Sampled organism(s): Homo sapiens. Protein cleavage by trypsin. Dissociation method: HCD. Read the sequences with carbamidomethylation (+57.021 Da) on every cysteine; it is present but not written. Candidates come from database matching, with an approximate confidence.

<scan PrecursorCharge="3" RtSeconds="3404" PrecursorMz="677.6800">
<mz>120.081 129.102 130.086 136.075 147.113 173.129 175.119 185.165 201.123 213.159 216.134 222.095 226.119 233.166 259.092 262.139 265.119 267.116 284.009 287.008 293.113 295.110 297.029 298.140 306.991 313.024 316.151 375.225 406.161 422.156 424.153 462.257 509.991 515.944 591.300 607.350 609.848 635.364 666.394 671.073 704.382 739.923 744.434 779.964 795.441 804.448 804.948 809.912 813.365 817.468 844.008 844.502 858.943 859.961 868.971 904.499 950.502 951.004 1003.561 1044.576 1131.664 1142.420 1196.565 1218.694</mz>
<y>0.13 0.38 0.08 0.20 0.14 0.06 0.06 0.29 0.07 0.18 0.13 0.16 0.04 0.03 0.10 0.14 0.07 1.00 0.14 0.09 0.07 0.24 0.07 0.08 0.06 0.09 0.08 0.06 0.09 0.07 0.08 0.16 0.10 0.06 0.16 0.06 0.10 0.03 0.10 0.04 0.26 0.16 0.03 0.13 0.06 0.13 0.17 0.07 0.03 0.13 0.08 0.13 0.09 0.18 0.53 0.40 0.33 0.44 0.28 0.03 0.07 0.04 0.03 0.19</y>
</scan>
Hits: {"MYEEFLSKVSILESLDK": "confident, 99%"}
PTMs: none; Chemical formula: C92H147N19O30S; Monoisotopic mass: 2030.0282 Da; Error: -4.9 ppm; Explained intensity: 77%; Protein: cAMP-dependent protein kinase type I-alpha regulatory subunit (PRKAR1A, P10644); Organism: Homo sapiens
Fragment assignments:
| m/z | ion |
|---|---|
| 120.081 | imm. F |
| 129.102 | y1-H2O |
| 130.086 | y1-NH3 |
| 136.075 | imm. Y |
| 147.113 | y1 |
| 173.129 | internal-LS-CO |
| 201.123 | internal-LS |
| 216.134 | internal-SK |
| 259.092 | internal-EE |
| 262.139 | y2 |
| 265.119 | internal-YE-CO |
| 267.116 | a2 |
| 293.113 | internal-YE |
| 295.110 | b2 |
| 298.140 | internal-SLD-H2O |
| 316.151 | internal-SLD |
| 375.225 | y3 |
| 406.161 | internal-EEF |
| 422.156 | internal-YEE |
| 424.153 | b3 |
| 462.257 | y4 |
| 591.300 | y5 |
| 609.848 | y11^2 |
| 666.394 | y12^2 |
| 704.382 | y6 |
| 739.923 | y13^2 |
| 795.441 | y14-H2O^2 |
| 804.448 | y14^2 |
| 804.948 | y14^2 13C |
| 817.468 | y7 |
| 859.961 | y15-H2O^2 |
| 868.971 | y15^2 |
| 904.499 | y8 |
| 950.502 | y16^2 |
| 951.004 | y16^2 13C |
| 1003.561 | y9 |
| 1131.664 | y10 |
| 1196.565 | b10-H2O |
| 1218.694 | y11 |